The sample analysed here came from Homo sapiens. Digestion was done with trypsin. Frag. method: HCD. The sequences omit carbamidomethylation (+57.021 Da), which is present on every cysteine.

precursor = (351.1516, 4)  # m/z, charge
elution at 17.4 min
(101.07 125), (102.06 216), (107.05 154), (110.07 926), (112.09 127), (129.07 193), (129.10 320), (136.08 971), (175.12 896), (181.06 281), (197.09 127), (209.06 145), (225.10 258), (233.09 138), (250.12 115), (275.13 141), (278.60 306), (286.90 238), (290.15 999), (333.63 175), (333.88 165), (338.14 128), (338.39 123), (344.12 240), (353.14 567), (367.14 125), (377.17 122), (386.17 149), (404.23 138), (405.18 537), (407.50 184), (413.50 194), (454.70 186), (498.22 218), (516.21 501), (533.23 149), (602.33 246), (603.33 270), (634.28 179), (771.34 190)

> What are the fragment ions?
- 175.12: y1+
- 290.15: y2+
- 405.18: y3+
- 533.23: y4+
- 634.28: y5+
- 771.34: y6+
- 386.17: y6++
- 454.70: y7++
- 498.22: y8++
- 516.21: y4-NH3+
- 377.17: y6-H2O++
- 102.06: a1+
- 225.10: internal-SH
- 275.13: internal-HH
- 101.07: immonium Q
- 110.07: immonium H
- 112.09: immonium R-NH3
- 136.08: immonium Y

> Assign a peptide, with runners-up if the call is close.
ENYSHHTQDDR
Estimated probability: 0.99

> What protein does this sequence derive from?
TATA-binding protein-associated factor 2N (TAF15, Q92804), residues 154 to 164.

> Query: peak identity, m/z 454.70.
m/z 454.70 represents y7++, namely the last 7 residues (HHTQDDR), charge 2+.

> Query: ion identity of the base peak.
m/z 290.15 is identified as y2+, representing the last 2 residues (DR), charge 1+.

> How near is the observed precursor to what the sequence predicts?
That is an error of +4.8 ppm, since the calculated m/z is 351.1499.